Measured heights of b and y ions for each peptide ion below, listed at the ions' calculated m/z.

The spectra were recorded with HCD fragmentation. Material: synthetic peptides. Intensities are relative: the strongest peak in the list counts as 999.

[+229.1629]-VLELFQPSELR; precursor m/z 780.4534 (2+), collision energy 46
175.119 709 y1
288.203 589 y2
329.239 739 b1
417.246 50 y3
442.323 380 b2
504.278 30 y4
571.365 999 b3
601.330 200 y5
684.449 500 b4
729.389 30 y6
831.518 130 b5
876.457 50 y7
959.576 50 b6
989.541 90 y8
1118.584 40 y9
1231.668 50 y10

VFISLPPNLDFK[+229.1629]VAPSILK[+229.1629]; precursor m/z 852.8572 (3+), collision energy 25
247.144 50 b2
360.228 20 b3
376.276 10 y1
447.260 60 b4
560.344 50 b5
730.984 20 y9^2
786.529 50 y5
857.566 10 y6
950.587 50 y13^2
999.114 999 y14^2
1055.656 30 y15^2
1099.172 90 y16^2
1155.714 30 y17^2

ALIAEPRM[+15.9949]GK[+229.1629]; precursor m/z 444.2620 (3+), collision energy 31
185.128 300 b2
298.213 40 b3
376.276 100 y1
417.247 529 y5^2
481.768 150 y6^2
517.287 999 y7^2
573.829 809 y8^2
580.333 10 y3
630.371 30 y9^2

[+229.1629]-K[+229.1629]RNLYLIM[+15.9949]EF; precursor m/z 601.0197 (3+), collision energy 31
166.086 260 y1
295.129 40 y2
372.268 10 b2^2
442.164 70 y3
485.832 20 b4^2
567.363 320 b5^2
623.905 989 b6^2
680.447 999 b7^2
753.965 440 b8^2
818.486 230 b9^2
1133.719 10 b5
1246.804 40 b6

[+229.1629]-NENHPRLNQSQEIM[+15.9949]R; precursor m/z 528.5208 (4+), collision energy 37
175.119 220 y1
322.154 160 y2
326.509 30 b6^3
344.213 130 b1
362.682 360 b4^2
402.218 190 b8^3
435.238 360 y3
444.904 370 b9^3
473.256 430 b2
473.915 340 b10^3
489.259 70 b6^2
516.601 70 b11^3
545.801 40 b7^2
559.615 30 b12^3
564.281 500 y4
587.299 999 b3
602.823 749 b8^2
645.833 90 y10^2
666.852 659 b9^2
692.340 290 y5
694.359 490 y11^2
710.368 300 b10^2
724.358 130 b4
774.397 110 b11^2
779.372 110 y6
838.919 80 b12^2

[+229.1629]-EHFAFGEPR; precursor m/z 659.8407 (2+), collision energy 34
175.119 220 y1
272.172 999 y2
357.692 50 b4^2
359.213 230 b1
431.226 10 b5^2
458.236 30 y4
459.737 40 b6^2
480.738 20 y8^2
496.272 160 b2
524.258 20 b7^2
605.304 40 y5
643.340 130 b3
676.341 80 y6
714.377 120 b4
823.410 80 y7
861.446 70 b5
918.467 70 b6
960.469 120 y8
1047.510 300 b7
1144.562 40 b8

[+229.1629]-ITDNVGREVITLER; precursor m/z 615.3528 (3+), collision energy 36
175.119 999 y1
304.162 50 y2
343.254 170 b1
417.246 60 y3
444.302 70 b2
493.285 160 b7^2
508.298 20 y8^2
518.293 210 y4
536.809 50 y9^2
557.806 120 b8^2
559.329 689 b3
586.343 50 y10^2
607.341 170 b9^2
631.377 230 y5
643.365 869 y11^2
663.883 200 b10^2
673.372 380 b4
714.406 310 b11^2
730.446 170 y6
751.402 180 y13^2
770.948 150 b12^2
772.440 110 b5
829.462 60 b6
835.470 360 b13^2
859.488 210 y7